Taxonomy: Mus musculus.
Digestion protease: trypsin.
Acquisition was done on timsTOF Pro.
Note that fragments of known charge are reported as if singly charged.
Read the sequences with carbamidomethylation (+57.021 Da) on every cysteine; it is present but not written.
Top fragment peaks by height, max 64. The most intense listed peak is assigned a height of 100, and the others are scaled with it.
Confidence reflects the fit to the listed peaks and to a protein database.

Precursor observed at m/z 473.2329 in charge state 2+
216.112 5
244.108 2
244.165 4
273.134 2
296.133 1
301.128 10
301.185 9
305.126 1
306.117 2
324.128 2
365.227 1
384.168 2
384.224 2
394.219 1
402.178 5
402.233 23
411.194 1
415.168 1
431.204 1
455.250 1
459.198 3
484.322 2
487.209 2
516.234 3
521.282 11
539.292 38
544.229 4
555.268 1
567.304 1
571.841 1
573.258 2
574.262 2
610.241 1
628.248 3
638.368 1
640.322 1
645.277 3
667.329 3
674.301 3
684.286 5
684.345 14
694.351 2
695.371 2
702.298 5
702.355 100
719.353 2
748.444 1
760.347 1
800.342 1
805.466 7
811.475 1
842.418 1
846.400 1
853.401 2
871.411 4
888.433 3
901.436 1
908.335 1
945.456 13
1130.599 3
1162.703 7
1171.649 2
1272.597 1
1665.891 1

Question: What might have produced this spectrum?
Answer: GWYHTGPK (prob. 0.99)

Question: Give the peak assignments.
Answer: 216.112 a2 | 244.108 b2 | 244.165 y2 | 273.134 internal-YH-CO | 296.133 internal-HTG | 301.128 internal-YH | 301.185 y3 | 384.168 internal-YHT-H2O | 384.224 y4-H2O | 402.178 internal-YHT | 402.233 y4 | 459.198 internal-YHTG | 487.209 internal-WYH | 516.234 a4 | 521.282 y5-H2O | 539.292 y5 | 544.229 b4 | 645.277 b5 | 674.301 a6 | 684.286 b6-H2O | 684.345 y6-H2O | 702.298 b6 | 702.355 y6 | 871.411 y7-NH3 | 888.433 y7 | 945.456 prec

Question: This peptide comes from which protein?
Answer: 26S proteasome non-ATPase regulatory subunit 7 (Psmd7, P26516), residues 93 to 100.

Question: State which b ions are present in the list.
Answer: b2, b4, b5 and b6.